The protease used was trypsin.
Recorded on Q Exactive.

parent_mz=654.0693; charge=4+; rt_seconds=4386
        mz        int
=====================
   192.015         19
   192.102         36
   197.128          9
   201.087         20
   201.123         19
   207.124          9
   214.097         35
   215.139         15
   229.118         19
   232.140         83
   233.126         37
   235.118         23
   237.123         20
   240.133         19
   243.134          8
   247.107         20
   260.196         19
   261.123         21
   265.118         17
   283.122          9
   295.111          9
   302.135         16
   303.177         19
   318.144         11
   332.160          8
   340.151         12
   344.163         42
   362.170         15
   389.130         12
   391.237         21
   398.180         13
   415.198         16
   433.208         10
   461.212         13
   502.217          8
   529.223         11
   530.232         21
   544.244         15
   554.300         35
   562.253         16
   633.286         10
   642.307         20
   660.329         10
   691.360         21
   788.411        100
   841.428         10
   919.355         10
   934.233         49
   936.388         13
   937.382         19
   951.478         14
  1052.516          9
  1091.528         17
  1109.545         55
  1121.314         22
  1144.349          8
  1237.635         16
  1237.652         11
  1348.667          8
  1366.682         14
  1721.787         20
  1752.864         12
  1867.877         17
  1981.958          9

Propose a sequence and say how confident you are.
APYTAELDASDIEKGTYPHYMLK
Match confidence: 98%
Close rivals: -

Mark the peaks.
260.196 -> y2 | 302.135 -> int(TAE) | 332.160 -> b3 | 362.170 -> int(PYT) | 389.130 -> int(DASD) | 391.237 -> y3 | 398.180 -> int(YPH) | 415.198 -> b4-H2O | 433.208 -> b4 | 529.223 -> int(PHYM) | 554.300 -> y4 | 562.253 -> int(PYTAE) | 633.286 -> b6 | 642.307 -> int(PHYML) | 691.360 -> y5 | 788.411 -> y6 | 951.478 -> y7 | 1052.516 -> y8 | 1091.528 -> y9-H2O | 1109.545 -> y9 | 1237.635 -> y10 | 1348.667 -> y11-H2O | 1366.682 -> y11 | 1752.864 -> y15 | 1867.877 -> y16

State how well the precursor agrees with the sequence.
m/z (calc) = 654.0690; error = +0.5 ppm.

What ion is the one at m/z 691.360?
Ion y5 is the peak at m/z 691.360: the last 5 residues (HYMLK), charge 1+.

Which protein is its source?
Glutamine--fructose-6-phosphate aminotransferase [isomerizing] (glmS, A0A0B6ABH9), residues 232 to 254.

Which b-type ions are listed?
b3, b4 and b6.